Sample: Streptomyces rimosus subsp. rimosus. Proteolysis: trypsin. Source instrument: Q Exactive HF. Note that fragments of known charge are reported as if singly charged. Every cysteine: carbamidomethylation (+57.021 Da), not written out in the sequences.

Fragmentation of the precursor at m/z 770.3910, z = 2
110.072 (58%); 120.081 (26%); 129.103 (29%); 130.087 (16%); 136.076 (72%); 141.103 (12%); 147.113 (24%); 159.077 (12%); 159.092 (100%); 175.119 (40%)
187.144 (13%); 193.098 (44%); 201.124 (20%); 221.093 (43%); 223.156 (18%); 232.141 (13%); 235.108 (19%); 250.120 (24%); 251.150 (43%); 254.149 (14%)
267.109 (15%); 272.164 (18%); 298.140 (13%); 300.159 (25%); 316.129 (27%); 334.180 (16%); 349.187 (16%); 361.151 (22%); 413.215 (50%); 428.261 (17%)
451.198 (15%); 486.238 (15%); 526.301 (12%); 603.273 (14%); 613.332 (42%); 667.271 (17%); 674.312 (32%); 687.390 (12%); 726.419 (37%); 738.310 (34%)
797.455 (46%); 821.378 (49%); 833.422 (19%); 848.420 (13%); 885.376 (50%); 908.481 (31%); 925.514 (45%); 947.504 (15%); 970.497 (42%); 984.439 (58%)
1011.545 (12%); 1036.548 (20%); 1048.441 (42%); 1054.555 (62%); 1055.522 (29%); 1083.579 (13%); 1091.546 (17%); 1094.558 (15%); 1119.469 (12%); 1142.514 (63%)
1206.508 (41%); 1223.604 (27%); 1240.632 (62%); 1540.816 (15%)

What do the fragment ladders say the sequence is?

The precursor appears at m/z 770.3910 with charge 2+; its neutral mass is 1538.767 Da.

y series, read from the C-terminus, starting from water plus a proton (19.018):
y1 147.113: +128.095 = K
y3 413.215: +266.102 = a mass that would fit E + H
y4 526.301: +113.086 = L/I
y5 613.332: +87.031 = S
y6 726.419: +113.087 = L/I
y7 797.455: +71.036 = A
y8 925.514: +128.059 = Q
y9 1054.555: +129.041 = E
y10 1240.632: +186.077 = W
Spacing between the final y ion and MH+: 299.14 = a gap (residues unknown)

b ladder (N-terminus first), start = proton (1.007):
b? 300.159: +299.152 = a mass that would fit L/I + W
b? 486.238: +186.079 = W

What the steps support is (299.152 Da)WEQALSL(266.102 Da)K; they leave the rest open. I and L are not distinguished.

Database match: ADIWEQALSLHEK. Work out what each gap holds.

ADI weighs 299.148, for the gap of 299.152.
HE weighs 266.102, for the gap of 266.102.
Its calculated mass is 1538.773 Da, and the precursor gives 1538.767.

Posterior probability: 99%
Annotated peaks:
m/z 110.072: immonium H
m/z 129.103: y1-18
m/z 130.087: y1-17
m/z 147.113: y1
m/z 159.077: a2
m/z 159.092: immonium W
m/z 272.164: a3
m/z 300.159: b3
m/z 413.215: y3
m/z 486.238: b4
m/z 526.301: y4
m/z 613.332: y5
m/z 726.419: y6
m/z 797.455: y7
m/z 908.481: y8-17
m/z 925.514: y8
m/z 1036.548: y9-18
m/z 1054.555: y9
m/z 1223.604: y10-17
m/z 1240.632: y10